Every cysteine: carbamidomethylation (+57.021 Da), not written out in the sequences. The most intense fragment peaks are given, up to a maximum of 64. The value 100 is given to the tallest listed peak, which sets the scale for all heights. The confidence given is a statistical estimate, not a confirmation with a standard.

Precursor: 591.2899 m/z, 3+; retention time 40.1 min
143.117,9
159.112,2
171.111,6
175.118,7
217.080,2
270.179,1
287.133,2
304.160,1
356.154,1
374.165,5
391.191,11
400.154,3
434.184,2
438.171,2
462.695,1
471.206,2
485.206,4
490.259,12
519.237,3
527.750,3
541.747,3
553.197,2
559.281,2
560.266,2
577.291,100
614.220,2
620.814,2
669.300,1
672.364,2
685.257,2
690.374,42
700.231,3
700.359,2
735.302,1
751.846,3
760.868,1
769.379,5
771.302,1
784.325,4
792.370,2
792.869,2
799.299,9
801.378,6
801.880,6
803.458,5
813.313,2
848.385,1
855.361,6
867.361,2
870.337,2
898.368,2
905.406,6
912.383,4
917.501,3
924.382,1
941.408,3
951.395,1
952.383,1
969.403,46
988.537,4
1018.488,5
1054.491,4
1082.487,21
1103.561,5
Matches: {"AVVM[+15.9949]DHDANIISVSQ[+0.9840]R": "99%"}
Molecular formula: C73H122N22O27S; Monoisotopic mass: 1770.8570 Da; Mass error: -5.2 ppm; Intensity explained: 87%; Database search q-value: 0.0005; Precursor neutral mass: 1770.848 Da; Order not fixed by the main ion series: A1-V2, M4-D5
Fragment annotation: 175.118 = y1; 304.160 = y2; 391.191 = y3; 490.259 = y4; 577.291 = y5; 690.374 = y6; 803.458 = y7; 917.501 = y8; 988.537 = y9; 1103.561 = y10; 620.814 = y11++; 751.846 = y13++; 801.378 = y14++; 171.111 = b2; 270.179 = b3; 669.300 = b6; 784.325 = b7; 855.361 = b8; 969.403 = b9; 485.206 = b9++; 1082.487 = b10; 541.747 = b10++; 287.133 = y2-NH3; 374.165 = y3-NH3; 559.281 = y5-H2O; 560.266 = y5-NH3; 672.364 = y6-H2O; 769.379 = y14-CH4SO++; 792.370 = y14-H2O++; 792.869 = y14-NH3++; 905.406 = b9-CH4SO; 951.395 = b9-H2O; 952.383 = b9-NH3; 1018.488 = b10-CH4SO; 143.117 = a2; 941.408 = a9; 1054.491 = a10; 217.080 = int. SQ[+0.9840]; 438.171 = int. HDAN; 801.880 = y14++ M+1

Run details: The peptides result from digestion with trypsin. Mass spectrometer: Orbitrap Fusion Lumos. Fragmentation method: HCD.